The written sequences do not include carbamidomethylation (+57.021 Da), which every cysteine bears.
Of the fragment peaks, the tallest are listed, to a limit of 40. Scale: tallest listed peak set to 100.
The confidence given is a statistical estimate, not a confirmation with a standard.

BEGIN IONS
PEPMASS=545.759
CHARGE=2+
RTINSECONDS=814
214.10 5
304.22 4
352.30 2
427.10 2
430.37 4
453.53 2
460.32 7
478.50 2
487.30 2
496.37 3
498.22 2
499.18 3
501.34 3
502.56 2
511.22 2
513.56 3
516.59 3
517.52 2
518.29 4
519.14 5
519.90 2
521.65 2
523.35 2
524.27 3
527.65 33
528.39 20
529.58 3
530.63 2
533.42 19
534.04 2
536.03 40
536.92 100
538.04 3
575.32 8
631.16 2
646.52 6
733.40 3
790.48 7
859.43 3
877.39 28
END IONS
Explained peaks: 214.10 = b2, 304.22 = y2, 460.32 = y4, 496.37 = y10++, 499.18 = b6-NH3, 536.92 = precursor-H2O++, 575.32 = y5, 631.16 = b7, 646.52 = y6, 733.40 = y7, 790.48 = y8, 859.43 = y9-H2O, 877.39 = y9
Top candidate: VNSGSADGVER [99%]
Modified residues: none | Molecular formula: C42H71N15O19 | Intensity explained: 52% | Backbone bonds with an ion: 8 of 10 | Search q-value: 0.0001 | Order taken from the database: G8-V9, E10-R11

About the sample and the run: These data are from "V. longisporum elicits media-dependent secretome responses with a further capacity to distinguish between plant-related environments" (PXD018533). Material from Verticillium longisporum was analysed. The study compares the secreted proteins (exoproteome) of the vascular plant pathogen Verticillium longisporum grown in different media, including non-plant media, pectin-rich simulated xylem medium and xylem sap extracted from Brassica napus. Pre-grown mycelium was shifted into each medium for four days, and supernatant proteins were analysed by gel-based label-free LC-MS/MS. Sample conditions: strain: Vl43; material: culture supernatant (exoproteome); medium: simulated xylem medium; time: 4 days in test medium after 4 days pre-culture. Enzyme used for proteolysis: trypsin. Acquired on LTQ Orbitrap Velos with CID. Fragments were measured at unit resolution, so match them within 0.5 m/z.